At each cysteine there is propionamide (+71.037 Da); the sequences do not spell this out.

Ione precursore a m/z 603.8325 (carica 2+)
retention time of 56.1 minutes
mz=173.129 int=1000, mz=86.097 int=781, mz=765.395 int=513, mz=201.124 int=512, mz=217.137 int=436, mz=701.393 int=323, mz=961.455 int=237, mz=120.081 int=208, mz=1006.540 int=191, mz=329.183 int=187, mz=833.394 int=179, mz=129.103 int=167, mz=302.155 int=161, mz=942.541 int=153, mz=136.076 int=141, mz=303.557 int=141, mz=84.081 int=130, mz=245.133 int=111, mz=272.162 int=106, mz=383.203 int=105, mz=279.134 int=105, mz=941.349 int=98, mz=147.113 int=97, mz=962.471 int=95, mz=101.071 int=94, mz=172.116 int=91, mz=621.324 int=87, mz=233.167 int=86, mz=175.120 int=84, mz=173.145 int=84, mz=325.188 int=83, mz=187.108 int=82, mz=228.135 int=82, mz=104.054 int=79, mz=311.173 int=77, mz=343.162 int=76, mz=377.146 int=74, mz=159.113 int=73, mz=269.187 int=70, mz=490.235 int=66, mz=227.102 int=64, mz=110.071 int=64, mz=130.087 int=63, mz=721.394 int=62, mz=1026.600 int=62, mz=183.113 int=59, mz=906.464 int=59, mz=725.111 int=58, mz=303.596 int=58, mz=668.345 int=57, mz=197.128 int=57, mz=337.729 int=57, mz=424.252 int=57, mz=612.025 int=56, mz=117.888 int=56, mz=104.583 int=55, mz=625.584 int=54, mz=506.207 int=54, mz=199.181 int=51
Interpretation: TVAGIPNFM(+15.99)LK
Assignment confidence: 99%
Molecular formula: C55H91N13O15S | Calculated mass: 1205.6478 Da | Mass error: +2.2 ppm | Explained intensity: 56% | Cleavages seen: 6 of 10 | Species: Bos taurus | Observed mass: 1205.650 Da
Interpreted peaks: 84.081 immonium K-NH3, 86.097 immonium L/I, 104.054 immonium M, 120.081 immonium F, 129.103 y(1)-H2O, 130.087 y(1)-NH3, 147.113 y(1), 173.129 a(2), 183.113 b(2)-H2O, 201.124 b(2), 228.135 VAG internal, 272.162 b(3), 311.173 b(4)-H2O, 325.188 IPN internal, 329.183 b(4), 383.203 y(6)(2+), 424.252 b(5)-H2O, 506.207 PNFM(+15.99) internal, 668.345 y(5), 765.395 y(6), 942.541 y(9)-CH4SO, 1006.540 y(9)

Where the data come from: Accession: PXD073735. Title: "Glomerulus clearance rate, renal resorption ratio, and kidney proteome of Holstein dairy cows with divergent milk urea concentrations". The sample originates from Bos taurus. Sample conditions: strain: German Holstein; material: kidney cortex and medulla; medium: total mixed ration, 15% crude protein. The digest was prepared with trypsin. Mass spectrometer: Q Exactive HF.